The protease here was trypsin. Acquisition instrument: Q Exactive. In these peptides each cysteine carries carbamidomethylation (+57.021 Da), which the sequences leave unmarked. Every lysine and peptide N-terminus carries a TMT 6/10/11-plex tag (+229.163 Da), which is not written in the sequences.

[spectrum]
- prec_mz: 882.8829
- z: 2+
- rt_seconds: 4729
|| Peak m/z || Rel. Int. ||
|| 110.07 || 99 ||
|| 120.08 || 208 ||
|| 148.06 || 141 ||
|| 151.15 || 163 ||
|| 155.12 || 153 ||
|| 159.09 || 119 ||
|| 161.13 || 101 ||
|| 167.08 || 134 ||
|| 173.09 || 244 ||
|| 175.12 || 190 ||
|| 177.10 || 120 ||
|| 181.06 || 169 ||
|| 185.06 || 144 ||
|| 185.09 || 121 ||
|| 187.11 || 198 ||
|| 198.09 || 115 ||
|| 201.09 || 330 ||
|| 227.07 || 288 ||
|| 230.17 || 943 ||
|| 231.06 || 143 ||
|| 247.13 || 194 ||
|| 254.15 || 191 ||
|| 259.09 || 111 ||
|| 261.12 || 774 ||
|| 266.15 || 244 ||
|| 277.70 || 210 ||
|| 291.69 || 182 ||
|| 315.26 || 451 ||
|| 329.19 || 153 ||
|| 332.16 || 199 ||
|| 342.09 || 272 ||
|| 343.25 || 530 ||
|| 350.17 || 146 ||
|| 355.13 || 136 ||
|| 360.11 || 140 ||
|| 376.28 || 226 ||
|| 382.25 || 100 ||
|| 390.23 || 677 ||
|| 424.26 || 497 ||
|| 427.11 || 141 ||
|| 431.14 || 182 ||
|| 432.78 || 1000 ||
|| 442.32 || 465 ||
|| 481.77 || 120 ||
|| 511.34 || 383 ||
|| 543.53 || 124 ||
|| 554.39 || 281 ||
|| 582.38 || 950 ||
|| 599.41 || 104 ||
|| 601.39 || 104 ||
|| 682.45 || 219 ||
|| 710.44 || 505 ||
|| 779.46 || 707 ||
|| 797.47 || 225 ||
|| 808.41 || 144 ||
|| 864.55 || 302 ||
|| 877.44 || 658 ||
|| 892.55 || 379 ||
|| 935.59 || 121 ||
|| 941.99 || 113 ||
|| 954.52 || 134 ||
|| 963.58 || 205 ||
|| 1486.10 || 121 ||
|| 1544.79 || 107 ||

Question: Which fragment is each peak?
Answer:
- y1+, 148.06
- y2+, 247.13
- b1+, 343.25
- b2+, 442.32
- b5+, 808.41
- b3-H3PO4+, 511.34
- b4-H3PO4+, 582.38
- b5-H3PO4+, 710.44
- b6-H3PO4+, 877.44
- a1+, 315.26
- internal-EDD-H2O, 342.09
- internal-EDD, 360.11
- internal-AEDD, 431.14
- intact tag, 230.17

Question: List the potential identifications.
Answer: IVS(+79.97)AQS(+79.97)LAEDDVE [0.99]